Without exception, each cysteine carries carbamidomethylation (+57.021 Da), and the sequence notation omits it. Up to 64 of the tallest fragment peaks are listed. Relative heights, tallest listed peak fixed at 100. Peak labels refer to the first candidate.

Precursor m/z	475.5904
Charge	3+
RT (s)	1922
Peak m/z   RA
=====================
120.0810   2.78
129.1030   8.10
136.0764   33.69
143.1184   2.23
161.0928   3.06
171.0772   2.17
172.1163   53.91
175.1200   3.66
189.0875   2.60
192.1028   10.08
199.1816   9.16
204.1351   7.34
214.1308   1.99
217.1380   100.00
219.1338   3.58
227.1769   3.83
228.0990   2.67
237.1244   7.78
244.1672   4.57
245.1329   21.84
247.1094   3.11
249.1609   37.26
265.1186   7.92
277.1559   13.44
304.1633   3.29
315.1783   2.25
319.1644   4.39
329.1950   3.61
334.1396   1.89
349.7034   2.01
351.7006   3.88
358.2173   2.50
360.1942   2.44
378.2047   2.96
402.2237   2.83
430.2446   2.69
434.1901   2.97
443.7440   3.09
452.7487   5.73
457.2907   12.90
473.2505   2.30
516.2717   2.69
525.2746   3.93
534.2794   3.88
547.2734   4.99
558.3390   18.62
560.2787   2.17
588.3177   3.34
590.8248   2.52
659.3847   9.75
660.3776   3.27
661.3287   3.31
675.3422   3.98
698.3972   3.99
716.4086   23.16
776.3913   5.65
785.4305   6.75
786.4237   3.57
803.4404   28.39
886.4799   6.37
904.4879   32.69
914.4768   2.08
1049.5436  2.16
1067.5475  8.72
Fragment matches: 129.1030 (y(1)-H2O), 136.0764 (imm. Y), 161.0928 (int. TS-CO), 171.0772 (int. TS-H2O), 189.0875 (int. TS), 199.1816 (int. II-CO), 214.1308 (int. GR), 217.1380 (a(2)), 227.1769 (int. II), 237.1244 (int. YT-CO), 244.1672 (y(2)), 245.1329 (b(2)), 247.1094 (int. YT-H2O), 249.1609 (int. IY-CO), 265.1186 (int. YT), 277.1559 (int. IY), 315.1783 (int. TGR), 349.7034 (y(7)-H2O++), 358.2173 (b(3)), 360.1942 (int. IYT-H2O), 378.2047 (int. IYT), 402.2237 (y(8)++), 443.7440 (y(9)-H2O++), 452.7487 (y(9)++), 457.2907 (y(4)), 525.2746 (y(10)-H2O++), 534.2794 (y(10)++), 558.3390 (y(5)), 590.8248 (y(11)++), 659.3847 (y(6)), 698.3972 (y(7)-H2O), 716.4086 (y(7)), 785.4305 (y(8)-H2O), 803.4404 (y(8)), 886.4799 (y(9)-H2O), 904.4879 (y(9)), 1049.5436 (y(10)-H2O), 1067.5475 (y(10))
Interpretation: MIIYTSGTTGRPK - almost certain, 99%
Mods: none | Elemental formula: C62H105N17O19S | Theoretical neutral mass: 1423.7493 Da | Cleavages seen: 9 of 12 | Protein match: Malonate--CoA ligase ACSF3, mitochondrial (ACSF3, Q4G176) | Residues: 198-210 | Organism: Homo sapiens | Neutral mass: 1423.749 Da | Residues whose order the peaks leave open: M1-I2, G10-R11, P12-K13

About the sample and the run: Origin (species): Homo sapiens. Fragmentation mode: HCD.